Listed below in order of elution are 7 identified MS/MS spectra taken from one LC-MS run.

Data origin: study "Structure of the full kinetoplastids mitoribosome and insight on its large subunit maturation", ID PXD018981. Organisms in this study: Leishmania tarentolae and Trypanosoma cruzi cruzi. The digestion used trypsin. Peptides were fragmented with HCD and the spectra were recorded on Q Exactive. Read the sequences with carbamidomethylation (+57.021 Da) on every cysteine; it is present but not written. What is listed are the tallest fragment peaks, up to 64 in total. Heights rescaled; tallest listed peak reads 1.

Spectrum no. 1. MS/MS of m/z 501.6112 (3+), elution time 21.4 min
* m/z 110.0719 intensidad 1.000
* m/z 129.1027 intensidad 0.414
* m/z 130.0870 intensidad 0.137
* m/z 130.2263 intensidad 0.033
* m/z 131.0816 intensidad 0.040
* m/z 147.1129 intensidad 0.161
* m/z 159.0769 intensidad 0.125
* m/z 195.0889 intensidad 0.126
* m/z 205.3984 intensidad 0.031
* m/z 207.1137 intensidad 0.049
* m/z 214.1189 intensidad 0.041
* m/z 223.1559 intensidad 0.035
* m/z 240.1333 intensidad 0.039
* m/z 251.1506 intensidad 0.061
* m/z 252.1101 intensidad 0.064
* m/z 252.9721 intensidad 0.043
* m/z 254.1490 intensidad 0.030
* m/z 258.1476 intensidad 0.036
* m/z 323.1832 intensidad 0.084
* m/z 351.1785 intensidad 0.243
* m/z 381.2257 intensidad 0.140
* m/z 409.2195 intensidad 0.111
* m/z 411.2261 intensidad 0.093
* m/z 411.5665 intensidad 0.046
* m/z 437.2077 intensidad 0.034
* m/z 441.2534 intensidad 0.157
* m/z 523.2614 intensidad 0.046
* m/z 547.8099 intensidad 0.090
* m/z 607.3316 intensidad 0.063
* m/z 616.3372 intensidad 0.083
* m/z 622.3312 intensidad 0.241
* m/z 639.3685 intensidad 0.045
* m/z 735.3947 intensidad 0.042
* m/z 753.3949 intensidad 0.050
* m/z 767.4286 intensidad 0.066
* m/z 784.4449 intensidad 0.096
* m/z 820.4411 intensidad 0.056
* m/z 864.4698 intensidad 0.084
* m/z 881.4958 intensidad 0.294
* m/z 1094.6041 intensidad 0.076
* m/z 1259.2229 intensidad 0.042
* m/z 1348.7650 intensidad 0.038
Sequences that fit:
1. TGIHGGVPPRQQQK	near certain, 99%
Elemental formula: C64H107N23O19; Bonds covered: 7 of 13; Taxon: Leishmania tarentolae; Residues the ladder does not order: T1-G2, P9-Q13
Annotation: 147.1129 y(1) +K | 784.4449 y(6) | 881.4958 y(7) +P | 441.2534 y(7)(2+) | 1094.6041 y(10) +GGV | 547.8099 y(10)(2+) | 616.3372 y(11)(2+) +H | 411.2261 y(11)(3+) | 159.0769 b(2) +TG | 409.2195 b(4) +IH | 523.2614 b(6) +GG | 622.3312 b(7) +V | 129.1027 y(1)-18 | 130.0870 y(1)-17 | 258.1476 y(2)-17 | 864.4698 y(7)-17 | 254.1490 b(3)-18 | 131.0816 a(2) | 381.2257 a(4) | 195.0889 internal HG | 214.1189 internal GGV | 223.1559 internal IH-28 | 251.1506 internal IH | 252.1101 internal HGG | 351.1785 internal HGGV | 607.3316 internal PPRQQ | 735.3947 internal PPRQQQ | 110.0719 immonium H

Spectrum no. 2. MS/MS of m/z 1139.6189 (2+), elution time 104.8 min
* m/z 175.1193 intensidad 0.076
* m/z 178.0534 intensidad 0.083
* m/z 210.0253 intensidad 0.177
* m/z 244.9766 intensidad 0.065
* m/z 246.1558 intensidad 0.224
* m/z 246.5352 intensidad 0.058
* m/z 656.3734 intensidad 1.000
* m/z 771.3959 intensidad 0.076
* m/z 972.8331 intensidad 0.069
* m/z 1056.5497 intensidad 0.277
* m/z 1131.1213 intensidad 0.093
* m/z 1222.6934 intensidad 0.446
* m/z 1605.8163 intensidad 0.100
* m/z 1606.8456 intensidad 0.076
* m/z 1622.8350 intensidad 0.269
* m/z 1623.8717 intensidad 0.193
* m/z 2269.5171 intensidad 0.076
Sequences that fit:
1. VRQQLNALLADERDPLAEAR	very likely, 90%
Elemental formula: C96H164N32O32; Bonds covered: 5 of 19; Taxon: Leishmania tarentolae; Residues the ladder does not order: V1-D11, E12-R13, P15-E18
Annotation: 175.1193 y(1) +R | 246.1558 y(2) +A | 656.3734 y(6) | 771.3959 y(7) +D | 1056.5497 y(9) +ER | 1222.6934 b(11) | 1605.8163 b(14)-17

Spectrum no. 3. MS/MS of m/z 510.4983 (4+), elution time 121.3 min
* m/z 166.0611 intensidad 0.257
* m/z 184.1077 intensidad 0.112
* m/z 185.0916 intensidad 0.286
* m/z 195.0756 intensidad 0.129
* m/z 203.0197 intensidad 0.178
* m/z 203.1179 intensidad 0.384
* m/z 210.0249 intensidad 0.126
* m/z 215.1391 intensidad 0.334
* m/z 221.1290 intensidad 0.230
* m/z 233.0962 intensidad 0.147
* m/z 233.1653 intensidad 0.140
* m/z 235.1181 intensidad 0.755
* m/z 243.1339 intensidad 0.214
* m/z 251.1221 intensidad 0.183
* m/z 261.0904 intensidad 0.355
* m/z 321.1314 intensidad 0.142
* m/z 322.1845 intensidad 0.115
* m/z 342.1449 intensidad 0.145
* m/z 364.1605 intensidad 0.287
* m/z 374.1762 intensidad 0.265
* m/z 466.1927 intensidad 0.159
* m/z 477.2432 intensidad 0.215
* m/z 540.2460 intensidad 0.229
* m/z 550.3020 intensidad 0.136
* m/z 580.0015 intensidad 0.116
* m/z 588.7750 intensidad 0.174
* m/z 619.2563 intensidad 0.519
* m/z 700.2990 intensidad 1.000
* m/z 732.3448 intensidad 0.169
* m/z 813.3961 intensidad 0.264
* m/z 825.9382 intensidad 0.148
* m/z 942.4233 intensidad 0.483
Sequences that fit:
1. QTFMELLPHEIPHCMR	very likely, 90%
Elemental formula: C89H139N25O24S3; Bonds covered: 6 of 15; Taxon: Leishmania tarentolae; Residues the ladder does not order: Q1-L7, P12-H13, C14-R16
Annotation: 466.1927 y(3) +CMR | 700.2990 y(5) +PH | 813.3961 y(6) +I | 942.4233 y(7) +E | 540.2460 y(8)(2+) +H | 588.7750 y(9)(2+) +P | 342.1449 y(5)-17(2+) | 619.2563 b(5)-18 | 732.3448 b(6)-18 | 364.1605 internal PHE | 374.1762 internal MEL | 477.2432 internal LPHE

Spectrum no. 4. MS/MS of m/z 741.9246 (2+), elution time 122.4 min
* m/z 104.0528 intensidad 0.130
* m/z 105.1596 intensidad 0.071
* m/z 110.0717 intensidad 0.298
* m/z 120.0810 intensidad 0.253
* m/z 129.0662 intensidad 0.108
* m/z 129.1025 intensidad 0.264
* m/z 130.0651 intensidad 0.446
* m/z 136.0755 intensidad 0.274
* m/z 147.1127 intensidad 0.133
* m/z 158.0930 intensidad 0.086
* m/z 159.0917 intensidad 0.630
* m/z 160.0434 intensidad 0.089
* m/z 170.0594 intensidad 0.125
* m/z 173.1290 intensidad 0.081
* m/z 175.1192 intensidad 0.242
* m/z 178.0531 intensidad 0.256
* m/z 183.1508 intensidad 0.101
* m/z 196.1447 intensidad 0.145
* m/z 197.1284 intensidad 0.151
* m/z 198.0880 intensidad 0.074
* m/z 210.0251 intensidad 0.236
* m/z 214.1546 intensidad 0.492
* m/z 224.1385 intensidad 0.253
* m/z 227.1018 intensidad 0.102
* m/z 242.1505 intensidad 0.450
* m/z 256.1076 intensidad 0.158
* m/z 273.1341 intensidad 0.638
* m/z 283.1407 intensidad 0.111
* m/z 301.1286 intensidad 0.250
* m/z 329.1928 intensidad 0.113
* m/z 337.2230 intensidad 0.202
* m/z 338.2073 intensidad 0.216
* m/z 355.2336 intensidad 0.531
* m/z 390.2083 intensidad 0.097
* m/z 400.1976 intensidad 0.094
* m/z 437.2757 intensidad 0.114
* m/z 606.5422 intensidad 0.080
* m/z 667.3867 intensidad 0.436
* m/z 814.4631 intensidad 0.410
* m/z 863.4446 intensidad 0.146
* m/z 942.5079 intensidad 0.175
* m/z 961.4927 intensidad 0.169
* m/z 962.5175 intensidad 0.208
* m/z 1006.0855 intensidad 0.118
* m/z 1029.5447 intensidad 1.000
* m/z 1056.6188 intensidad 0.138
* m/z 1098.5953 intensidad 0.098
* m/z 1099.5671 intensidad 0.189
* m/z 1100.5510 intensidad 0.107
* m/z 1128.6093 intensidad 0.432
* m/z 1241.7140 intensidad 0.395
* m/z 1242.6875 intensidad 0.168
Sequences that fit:
1. QLLVSQFPQLGPR	near certain, 99%
Elemental formula: C68H111N19O18; Bonds covered: 8 of 12; Residues the ladder does not order: Q1-L2, P8-L10, G11-P12
Annotation: 175.1192 y(1) +R | 329.1928 y(3) +GP | 667.3867 y(6) +PQL | 814.4631 y(7) +F | 942.5079 y(8) +Q | 1029.5447 y(9) +S | 1128.6093 y(10) +V | 1241.7140 y(11) +L | 242.1505 b(2) +QL | 355.2336 b(3) +L | 158.0930 y(1)-17 | 224.1385 b(2)-18 | 337.2230 b(3)-18 | 338.2073 b(3)-17 | 437.2757 b(4)-17 | 214.1546 a(2) | 120.0810 immonium F

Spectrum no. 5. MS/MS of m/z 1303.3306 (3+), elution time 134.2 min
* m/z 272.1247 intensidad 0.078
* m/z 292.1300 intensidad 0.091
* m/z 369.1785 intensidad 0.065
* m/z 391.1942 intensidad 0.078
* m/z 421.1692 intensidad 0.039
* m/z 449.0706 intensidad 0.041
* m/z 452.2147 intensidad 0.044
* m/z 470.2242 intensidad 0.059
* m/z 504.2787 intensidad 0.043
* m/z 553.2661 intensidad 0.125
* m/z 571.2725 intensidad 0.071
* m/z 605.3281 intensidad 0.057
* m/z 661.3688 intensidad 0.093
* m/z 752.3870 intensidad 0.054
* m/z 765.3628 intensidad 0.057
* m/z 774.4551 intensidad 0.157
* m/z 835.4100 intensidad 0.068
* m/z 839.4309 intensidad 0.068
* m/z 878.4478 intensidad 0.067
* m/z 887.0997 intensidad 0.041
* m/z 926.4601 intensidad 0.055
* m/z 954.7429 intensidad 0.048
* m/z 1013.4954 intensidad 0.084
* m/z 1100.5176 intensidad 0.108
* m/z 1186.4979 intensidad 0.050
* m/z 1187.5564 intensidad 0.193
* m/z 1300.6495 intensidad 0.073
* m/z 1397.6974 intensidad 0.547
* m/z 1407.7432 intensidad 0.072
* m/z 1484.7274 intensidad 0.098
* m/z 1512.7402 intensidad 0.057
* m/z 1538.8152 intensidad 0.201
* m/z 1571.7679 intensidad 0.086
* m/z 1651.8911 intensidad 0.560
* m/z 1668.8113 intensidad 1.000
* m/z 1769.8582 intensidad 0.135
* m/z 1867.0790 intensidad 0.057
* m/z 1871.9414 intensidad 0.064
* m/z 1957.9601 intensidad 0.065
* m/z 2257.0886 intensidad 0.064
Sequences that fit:
1. LMYQTQLPLHLEALPTSTTTPSSPLSSSSSFTLSER	near certain, 99%
Elemental formula: C171H275N43O59S; Bonds covered: 18 of 35; Taxon: Leishmania tarentolae; Residues the ladder does not order: L1-Q6, P8-A13, P15-T19, S30-F31, S34-R36
Annotation: 391.1942 y(3) +SER | 504.2787 y(4) +L | 605.3281 y(5) +T | 839.4309 y(7) +SF | 926.4601 y(8) +S | 1013.4954 y(9) +S | 1100.5176 y(10) +S | 1187.5564 y(11) +S | 1300.6495 y(12) +L | 1397.6974 y(13) +P | 1484.7274 y(14) +S | 1571.7679 y(15) +S | 1668.8113 y(16) +P | 1769.8582 y(17) +T | 2257.0886 y(22) | 765.3628 b(6) | 878.4478 b(7) +L | 1538.8152 b(13) | 1651.8911 b(14) +L | 272.1247 internal PSS | 292.1300 internal YQ | 369.1785 internal PSSP | 661.3688 internal PLHLEA

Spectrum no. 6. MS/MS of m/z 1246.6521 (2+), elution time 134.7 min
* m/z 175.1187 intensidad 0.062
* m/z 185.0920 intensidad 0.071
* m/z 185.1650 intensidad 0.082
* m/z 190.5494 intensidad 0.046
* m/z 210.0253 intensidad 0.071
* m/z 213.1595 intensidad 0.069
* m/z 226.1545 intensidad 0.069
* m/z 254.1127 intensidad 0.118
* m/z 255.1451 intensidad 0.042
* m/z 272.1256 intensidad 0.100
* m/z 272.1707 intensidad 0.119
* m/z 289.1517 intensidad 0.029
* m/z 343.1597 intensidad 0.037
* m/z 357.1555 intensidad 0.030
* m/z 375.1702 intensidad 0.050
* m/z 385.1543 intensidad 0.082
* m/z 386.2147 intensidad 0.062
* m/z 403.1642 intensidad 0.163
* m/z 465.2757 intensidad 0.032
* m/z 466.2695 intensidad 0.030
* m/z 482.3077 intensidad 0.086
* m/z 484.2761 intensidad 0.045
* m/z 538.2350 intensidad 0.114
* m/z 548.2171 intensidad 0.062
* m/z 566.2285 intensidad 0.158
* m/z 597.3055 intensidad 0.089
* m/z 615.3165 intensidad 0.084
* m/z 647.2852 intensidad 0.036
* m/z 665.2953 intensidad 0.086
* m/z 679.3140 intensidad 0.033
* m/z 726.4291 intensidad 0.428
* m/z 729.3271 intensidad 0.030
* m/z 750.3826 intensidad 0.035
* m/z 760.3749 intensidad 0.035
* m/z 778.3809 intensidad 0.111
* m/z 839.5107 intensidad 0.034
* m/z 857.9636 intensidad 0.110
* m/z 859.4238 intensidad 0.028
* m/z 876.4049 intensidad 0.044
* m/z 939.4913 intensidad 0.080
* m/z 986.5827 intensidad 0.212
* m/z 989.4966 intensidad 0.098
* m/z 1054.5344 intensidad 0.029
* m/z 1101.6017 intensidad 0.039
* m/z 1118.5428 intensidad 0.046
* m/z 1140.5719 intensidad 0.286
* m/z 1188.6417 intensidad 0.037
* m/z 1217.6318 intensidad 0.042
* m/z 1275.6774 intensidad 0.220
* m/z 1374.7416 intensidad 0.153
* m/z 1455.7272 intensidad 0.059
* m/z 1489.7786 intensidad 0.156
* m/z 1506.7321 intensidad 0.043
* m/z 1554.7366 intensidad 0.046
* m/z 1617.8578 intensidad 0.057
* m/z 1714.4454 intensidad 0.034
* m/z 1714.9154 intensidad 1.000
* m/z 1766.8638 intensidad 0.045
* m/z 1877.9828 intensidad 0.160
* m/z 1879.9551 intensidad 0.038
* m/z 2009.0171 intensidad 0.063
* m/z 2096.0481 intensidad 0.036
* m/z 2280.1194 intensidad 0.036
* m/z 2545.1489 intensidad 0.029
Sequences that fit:
1. VLPSSMYPKDVSSDFIPFPLPR	near certain, 99%
Elemental formula: C117H178N26O32S; Bonds covered: 17 of 21; Taxon: Leishmania tarentolae; Residues the ladder does not order: V1-L2, P3-S4, P17-F18, P19-L20
Annotation: 175.1187 y(1) +R | 272.1707 y(2) +P | 482.3077 y(4) +PL | 726.4291 y(6) +PF | 839.5107 y(7) +I | 986.5827 y(8) +F | 1101.6017 y(9) +D | 1188.6417 y(10) +S | 1275.6774 y(11) +S | 1374.7416 y(12) +V | 1489.7786 y(13) +D | 1617.8578 y(14) +K | 1714.9154 y(15) +P | 857.9636 y(15)(2+) | 1877.9828 y(16) +Y | 939.4913 y(16)(2+) | 2009.0171 y(17) +M | 2096.0481 y(18) +S | 2280.1194 y(20) +PS | 1140.5719 y(20)(2+) | 213.1595 b(2) +VL | 484.2761 b(5) +PSS | 615.3165 b(6) +M | 778.3809 b(7) +Y | 1118.5428 b(10) +PKD | 1217.6318 b(11) +V | 1766.8638 b(16) | 255.1451 y(2)-17 | 466.2695 b(5)-18 | 597.3055 b(6)-18 | 760.3749 b(7)-18 | 185.1650 a(2) | 750.3826 a(7) | 185.0920 internal PS | 226.1545 internal PK | 254.1127 internal PSS-18 | 272.1256 internal PSS | 403.1642 internal PSSM | 566.2285 internal PSSMY

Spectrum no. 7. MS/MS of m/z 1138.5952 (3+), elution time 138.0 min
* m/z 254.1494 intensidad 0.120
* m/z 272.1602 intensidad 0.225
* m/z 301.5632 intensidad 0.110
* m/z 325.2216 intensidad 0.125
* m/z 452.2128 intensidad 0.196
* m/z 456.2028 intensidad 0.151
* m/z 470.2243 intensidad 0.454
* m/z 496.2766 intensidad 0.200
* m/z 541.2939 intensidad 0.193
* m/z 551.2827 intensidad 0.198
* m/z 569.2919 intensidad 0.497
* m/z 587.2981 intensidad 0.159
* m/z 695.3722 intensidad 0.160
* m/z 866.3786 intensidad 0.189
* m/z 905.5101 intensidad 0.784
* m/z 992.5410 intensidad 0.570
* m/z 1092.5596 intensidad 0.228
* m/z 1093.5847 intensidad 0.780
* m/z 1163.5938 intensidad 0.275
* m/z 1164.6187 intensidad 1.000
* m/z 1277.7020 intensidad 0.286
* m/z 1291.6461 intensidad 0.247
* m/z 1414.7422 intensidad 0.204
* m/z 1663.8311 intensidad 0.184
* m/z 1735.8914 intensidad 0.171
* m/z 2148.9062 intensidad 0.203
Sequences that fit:
1. SELGTVPAQEAMHTILAQSTALATSPIAQSYVK	very likely, 90%
Elemental formula: C149H245N39O50S; Bonds covered: 9 of 32; Taxon: Leishmania tarentolae; Residues the ladder does not order: S1-V6, P7-L16, A17-A21, P26-I27, A28-Q29, S30-K33
Annotation: 496.2766 y(4) | 695.3722 y(6) +AQ | 905.5101 y(8) +PI | 992.5410 y(9) +S | 1093.5847 y(10) +T | 1164.6187 y(11) +A | 1277.7020 y(12) +L | 1735.8914 y(17) | 587.2981 b(6) | 470.2243 b(5)-18 | 569.2919 b(6)-18 | 254.1494 internal LGT-18 | 272.1602 internal LGT